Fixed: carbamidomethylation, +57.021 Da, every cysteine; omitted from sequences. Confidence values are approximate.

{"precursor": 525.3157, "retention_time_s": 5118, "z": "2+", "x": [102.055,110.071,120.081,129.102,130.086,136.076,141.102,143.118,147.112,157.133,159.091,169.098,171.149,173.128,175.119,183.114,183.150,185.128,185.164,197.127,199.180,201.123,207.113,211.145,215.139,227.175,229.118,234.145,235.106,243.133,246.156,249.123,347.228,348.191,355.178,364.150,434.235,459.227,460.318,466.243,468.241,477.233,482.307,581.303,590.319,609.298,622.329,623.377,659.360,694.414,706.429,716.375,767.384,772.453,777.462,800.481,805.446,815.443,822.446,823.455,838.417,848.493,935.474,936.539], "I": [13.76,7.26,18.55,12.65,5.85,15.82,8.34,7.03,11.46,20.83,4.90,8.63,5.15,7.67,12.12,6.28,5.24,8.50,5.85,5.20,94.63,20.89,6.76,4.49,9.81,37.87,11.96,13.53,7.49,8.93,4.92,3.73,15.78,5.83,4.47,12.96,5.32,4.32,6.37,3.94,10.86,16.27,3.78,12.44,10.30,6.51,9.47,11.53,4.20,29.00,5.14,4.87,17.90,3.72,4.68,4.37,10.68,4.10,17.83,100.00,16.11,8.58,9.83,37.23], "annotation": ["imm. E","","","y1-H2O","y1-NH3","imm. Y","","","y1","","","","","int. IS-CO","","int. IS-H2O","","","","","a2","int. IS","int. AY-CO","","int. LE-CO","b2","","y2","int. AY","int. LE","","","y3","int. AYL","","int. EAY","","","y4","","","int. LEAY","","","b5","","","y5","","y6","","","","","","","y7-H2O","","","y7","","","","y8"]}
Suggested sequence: ILEAYLISK, 0.99
Mods: none
Calculated mass: 1048.6168 Da
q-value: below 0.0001

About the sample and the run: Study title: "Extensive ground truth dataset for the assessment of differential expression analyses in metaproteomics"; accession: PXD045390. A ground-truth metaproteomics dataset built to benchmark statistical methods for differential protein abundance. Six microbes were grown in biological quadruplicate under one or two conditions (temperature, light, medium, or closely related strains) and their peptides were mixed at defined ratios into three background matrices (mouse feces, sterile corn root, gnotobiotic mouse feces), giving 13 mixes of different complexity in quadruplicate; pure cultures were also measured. The digest was prepared with trypsin. Spectra were recorded on Orbitrap Exploris 480 using HCD fragmentation.